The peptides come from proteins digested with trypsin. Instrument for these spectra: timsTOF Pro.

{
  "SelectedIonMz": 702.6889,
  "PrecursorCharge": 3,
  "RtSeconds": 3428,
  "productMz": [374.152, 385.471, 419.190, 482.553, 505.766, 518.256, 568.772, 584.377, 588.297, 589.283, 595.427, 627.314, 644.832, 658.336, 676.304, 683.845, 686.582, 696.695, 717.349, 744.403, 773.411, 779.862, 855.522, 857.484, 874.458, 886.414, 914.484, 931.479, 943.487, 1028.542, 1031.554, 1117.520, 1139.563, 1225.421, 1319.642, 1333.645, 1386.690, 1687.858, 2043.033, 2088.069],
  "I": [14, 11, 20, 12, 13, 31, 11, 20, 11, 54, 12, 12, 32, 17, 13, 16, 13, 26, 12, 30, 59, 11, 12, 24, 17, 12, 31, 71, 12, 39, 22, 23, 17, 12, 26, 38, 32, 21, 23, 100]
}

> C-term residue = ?
Aspartate, D.

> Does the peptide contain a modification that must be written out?
Yes. What should be reported: carbamidomethylation on C7 and oxidation on M12.

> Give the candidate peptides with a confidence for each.
KGLATLC[+57.0215]IGGGM[+15.9949]GTALAVERD
P(correct): 99%

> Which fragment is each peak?
y3 419.190, b11-H2O 2+ 505.766, y4 518.256, b6 584.377, b12 2+ 588.297, y5 589.283, b14-H2O 2+ 658.336, precursor-H2O 3+ 696.695, b7 744.403, y7 773.411, b8 857.484, y8 874.458, y9 931.479, b11 1028.542, y11-H2O 1117.520, b14 1333.645, b15-H2O 1386.690, b18 1687.858

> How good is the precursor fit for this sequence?
Theory gives m/z 702.6942; the error is then -7.6 ppm.

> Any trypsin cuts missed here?
Missed cleavages: 2; C-terminal to K1 and R20.